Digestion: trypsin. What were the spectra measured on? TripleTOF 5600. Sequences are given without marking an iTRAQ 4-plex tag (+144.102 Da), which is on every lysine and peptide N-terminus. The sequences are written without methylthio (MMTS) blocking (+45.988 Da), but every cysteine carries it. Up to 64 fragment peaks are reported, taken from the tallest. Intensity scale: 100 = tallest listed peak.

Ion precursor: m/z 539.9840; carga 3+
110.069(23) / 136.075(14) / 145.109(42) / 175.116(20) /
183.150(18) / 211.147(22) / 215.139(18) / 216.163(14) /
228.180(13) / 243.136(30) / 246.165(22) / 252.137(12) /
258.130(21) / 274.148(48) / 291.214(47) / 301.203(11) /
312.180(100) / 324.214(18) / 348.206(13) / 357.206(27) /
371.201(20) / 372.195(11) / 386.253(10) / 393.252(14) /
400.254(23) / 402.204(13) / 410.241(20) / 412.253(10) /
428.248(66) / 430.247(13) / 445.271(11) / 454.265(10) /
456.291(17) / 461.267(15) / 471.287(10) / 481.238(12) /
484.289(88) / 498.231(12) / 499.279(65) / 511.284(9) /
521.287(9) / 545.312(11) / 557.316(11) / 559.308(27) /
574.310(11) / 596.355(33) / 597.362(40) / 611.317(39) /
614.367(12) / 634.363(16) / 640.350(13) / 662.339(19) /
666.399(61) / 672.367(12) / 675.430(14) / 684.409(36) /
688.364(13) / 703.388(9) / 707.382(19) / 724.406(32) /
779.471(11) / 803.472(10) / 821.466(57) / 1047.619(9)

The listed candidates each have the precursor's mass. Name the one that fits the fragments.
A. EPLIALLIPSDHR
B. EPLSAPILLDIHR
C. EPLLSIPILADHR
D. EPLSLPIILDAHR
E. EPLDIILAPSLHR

EPLLSIPILADHR (C).

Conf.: 99%
What each peak is:
312.18	y2
484.29	b3
666.40	b5-H2O
821.47	y7
274.15	b1
145.11	intact tag
597.36	b4
611.32	y5
684.41	b5
724.41	y6
559.31	y10-NH3++
110.07	imm(H)
371.20	b2
175.12	y1
707.38	y6-NH3
456.29	a3
498.23	y4
779.47	b6-H2O
511.28	y9++